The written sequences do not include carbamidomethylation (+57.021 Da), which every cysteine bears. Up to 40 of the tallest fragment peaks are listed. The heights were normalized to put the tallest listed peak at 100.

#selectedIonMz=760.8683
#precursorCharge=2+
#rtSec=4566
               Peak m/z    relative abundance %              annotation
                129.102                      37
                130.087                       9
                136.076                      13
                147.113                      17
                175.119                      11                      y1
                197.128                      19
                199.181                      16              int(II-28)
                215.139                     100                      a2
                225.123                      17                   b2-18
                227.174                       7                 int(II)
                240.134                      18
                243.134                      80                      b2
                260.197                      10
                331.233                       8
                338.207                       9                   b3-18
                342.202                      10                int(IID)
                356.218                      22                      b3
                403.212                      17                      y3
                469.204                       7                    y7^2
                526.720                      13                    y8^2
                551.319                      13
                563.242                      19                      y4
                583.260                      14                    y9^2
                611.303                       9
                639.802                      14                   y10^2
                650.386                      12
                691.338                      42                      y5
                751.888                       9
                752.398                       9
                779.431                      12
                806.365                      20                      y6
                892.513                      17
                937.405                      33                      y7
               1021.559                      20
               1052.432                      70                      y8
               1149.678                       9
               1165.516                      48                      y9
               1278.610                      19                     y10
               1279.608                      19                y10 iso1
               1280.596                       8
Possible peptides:
1. EIIIDMDKCPMR (0.99)
Modified residues: only the fixed ones | Formula: C63H109N17O20S3 | Theoretical neutral mass: 1519.7197 Da | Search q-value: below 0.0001 | From protein: GTPase Obg (obgE, A0AAI8MM32) | Position in protein: 102-113 | Species: Helicobacter cinaedi | Observed mass: 1519.722 Da

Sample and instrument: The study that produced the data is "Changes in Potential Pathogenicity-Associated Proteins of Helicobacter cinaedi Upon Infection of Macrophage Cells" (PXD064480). The sample analysed here came from Helicobacter cinaedi CCUG 18818 = ATCC BAA-847. The sample: strain: ATCC BAA-847. Peptides were produced with trypsin as the protease. The mass spectrometer was Q Exactive HF.